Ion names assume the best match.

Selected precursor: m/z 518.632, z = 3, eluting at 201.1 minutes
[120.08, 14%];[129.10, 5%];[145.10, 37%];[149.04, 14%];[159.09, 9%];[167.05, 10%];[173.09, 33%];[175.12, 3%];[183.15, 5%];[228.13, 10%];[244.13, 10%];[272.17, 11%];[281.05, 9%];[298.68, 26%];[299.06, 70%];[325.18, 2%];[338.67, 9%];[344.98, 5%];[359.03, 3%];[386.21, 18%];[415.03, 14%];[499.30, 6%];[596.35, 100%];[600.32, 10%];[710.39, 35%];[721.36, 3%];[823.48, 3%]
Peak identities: 175.12 y1+ +R | 272.17 y2+ +P | 386.21 y3+ +N | 499.30 y4+ +I | 596.35 y5+ +P | 298.68 y5++ | 710.39 y6+ +N | 823.48 y7+ +L | 173.09 b2+ +TA | 244.13 b3+ +A | 600.32 b7-H2O+ | 145.10 a2+ | 228.13 internal LN | 120.08 imm F
Plausible peptides:
1. TAAFGIGLLNPINPR, probability 0.50
2. TAAFGIGLLNPLNPR, probability 0.50
The sequence fits with Ile and with Leu.

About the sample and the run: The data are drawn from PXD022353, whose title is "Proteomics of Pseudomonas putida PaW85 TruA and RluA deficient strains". The biological material was derived from Pseudomonas putida KT2440. The sample: strain: PaW85 (KT2440 isogenic); material: whole cells; genotype: rluA deletion; medium: M9 glucose + casamino acids; time: mid-log phase. The digest was prepared with trypsin. The instrument in this experiment was LTQ Orbitrap XL.